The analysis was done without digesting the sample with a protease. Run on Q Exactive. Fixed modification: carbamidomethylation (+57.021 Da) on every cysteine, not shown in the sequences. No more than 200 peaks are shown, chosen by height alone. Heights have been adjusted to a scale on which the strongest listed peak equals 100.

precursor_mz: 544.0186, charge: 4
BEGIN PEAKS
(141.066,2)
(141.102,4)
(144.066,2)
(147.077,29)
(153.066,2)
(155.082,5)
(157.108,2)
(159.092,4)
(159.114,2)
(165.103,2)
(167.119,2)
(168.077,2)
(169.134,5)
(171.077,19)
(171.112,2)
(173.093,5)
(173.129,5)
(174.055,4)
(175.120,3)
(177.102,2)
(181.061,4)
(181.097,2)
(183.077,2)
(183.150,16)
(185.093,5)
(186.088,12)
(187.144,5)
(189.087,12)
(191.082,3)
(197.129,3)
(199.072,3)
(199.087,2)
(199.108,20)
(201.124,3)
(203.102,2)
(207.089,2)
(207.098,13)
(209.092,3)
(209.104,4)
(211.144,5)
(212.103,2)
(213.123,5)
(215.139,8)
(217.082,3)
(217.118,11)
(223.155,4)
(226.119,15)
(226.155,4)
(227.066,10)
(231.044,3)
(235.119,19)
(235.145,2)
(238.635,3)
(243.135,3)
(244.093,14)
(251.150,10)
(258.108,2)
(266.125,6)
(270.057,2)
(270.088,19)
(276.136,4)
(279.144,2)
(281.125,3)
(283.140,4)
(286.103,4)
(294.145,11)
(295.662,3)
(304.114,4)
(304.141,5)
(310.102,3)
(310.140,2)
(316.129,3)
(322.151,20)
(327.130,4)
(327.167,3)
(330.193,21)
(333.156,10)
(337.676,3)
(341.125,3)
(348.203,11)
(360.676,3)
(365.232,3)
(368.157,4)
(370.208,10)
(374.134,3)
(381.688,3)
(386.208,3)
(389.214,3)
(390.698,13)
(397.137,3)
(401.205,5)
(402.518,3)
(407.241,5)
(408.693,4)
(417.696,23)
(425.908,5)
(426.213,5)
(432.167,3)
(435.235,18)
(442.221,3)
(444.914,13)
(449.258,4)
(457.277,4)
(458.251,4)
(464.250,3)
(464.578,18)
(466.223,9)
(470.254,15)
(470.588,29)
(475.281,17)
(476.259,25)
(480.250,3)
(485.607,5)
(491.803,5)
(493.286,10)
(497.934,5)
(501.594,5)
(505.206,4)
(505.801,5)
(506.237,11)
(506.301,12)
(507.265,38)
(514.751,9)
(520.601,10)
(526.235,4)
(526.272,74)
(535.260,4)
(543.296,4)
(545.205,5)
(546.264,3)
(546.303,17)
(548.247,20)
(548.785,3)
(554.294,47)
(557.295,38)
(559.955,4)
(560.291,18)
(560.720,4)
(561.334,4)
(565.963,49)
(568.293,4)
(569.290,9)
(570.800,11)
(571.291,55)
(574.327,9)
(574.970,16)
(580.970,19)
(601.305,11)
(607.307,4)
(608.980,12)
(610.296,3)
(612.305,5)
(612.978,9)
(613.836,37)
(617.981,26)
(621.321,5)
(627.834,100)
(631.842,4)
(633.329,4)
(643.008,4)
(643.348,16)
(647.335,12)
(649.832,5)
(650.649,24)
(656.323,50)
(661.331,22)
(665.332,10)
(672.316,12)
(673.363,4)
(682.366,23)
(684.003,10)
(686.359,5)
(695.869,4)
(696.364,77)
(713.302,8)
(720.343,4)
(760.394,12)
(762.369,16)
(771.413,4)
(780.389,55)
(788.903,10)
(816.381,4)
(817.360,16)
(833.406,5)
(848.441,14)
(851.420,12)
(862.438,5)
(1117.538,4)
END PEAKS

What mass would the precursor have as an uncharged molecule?
Neutral mass: 2172.045 Da; formula: (m/z − 1.00728) × 4.

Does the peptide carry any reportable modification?
No reportable modification.

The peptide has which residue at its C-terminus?
It is serine (S).

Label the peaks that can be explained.
m/z 207.098: y2
m/z 279.144: b4^2
m/z 720.343: b5
m/z 360.676: b5^2
m/z 417.696: b6^2
m/z 466.223: b7^2
m/z 514.751: b8^2
m/z 571.291: b9^2
m/z 627.834: b10^2
m/z 696.364: b11^2
m/z 464.578: b11^3
m/z 760.394: b12^2
m/z 507.265: b12^3
m/z 788.903: b13^2
m/z 526.272: b13^3
m/z 862.438: b14^2
m/z 617.981: b15^3
m/z 656.323: b16^3
m/z 189.087: y2-18
m/z 304.114: y3-18
m/z 661.331: y12-18^2
m/z 227.066: b2-18
m/z 816.381: b6-18
m/z 817.360: b6-17
m/z 408.693: b6-18^2
m/z 506.237: b8-17^2
m/z 780.389: b13-17^2
m/z 217.082: a2
m/z 333.156: internal QGF

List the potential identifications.
EDRRYNPPIIHQGFQDTS - 0.99

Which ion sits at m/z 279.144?
m/z 279.144 is identified as b4^2, representing the first 4 residues (EDRR), charge 2+.

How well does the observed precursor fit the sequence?
With a calculated m/z of 544.0160, the error comes to +4.8 ppm.

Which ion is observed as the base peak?
Ion b10^2 is the peak at m/z 627.834: the first 10 residues (EDRRYNPPII), charge 2+.

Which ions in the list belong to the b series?
b4, b5, b6, b7, b8, b9, b10, b11, b12, b13, b14, b15 and b16.